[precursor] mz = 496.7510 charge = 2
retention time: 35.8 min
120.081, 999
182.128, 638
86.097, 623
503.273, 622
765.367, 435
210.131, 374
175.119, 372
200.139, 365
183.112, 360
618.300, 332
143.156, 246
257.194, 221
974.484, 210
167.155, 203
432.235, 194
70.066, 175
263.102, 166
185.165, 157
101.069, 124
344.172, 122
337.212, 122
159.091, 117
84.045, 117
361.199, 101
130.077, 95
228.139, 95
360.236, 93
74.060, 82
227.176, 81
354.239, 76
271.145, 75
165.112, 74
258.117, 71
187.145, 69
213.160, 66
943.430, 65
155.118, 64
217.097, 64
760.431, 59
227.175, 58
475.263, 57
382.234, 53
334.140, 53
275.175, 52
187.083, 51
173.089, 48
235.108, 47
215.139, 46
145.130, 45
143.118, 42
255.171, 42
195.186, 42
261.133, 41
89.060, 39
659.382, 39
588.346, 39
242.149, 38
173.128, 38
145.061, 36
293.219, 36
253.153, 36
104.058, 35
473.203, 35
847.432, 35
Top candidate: QVFDAAWR, 99%
Elemental formula: C46H65N13O12
Share of listed intensity explained: 40%
Bonds covered: 6 of 7
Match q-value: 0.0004
From protein: NAD(P)-binding domain-containing protein (LOC112277312, A0A2K1IDM6)
Location: 159-166
Measured neutral mass: 991.487 Da
Fragment assignments: 84.045 -> immonium Q-NH3; 120.081 -> immonium F; 159.091 -> immonium W; 175.119 -> y1; 200.139 -> a2; 334.140 -> internal FDA; 344.172 -> y2-NH3; 361.199 -> y2; 432.235 -> y3; 473.203 -> b4-NH3; 503.273 -> y4; 618.300 -> y5; 765.367 -> y6
Probably co-isolated: DGTTLQLTAIDGKR, 3+, precursor 496.94. Ions: 360.236 -> y3; 475.263 -> y4; 588.346 -> y5; 659.382 -> y6; 760.431 -> y7

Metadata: Conditions of this sample: organism: Physcomitrella patens. Proteolytic enzyme: trypsin. The peptides were measured on Q Exactive.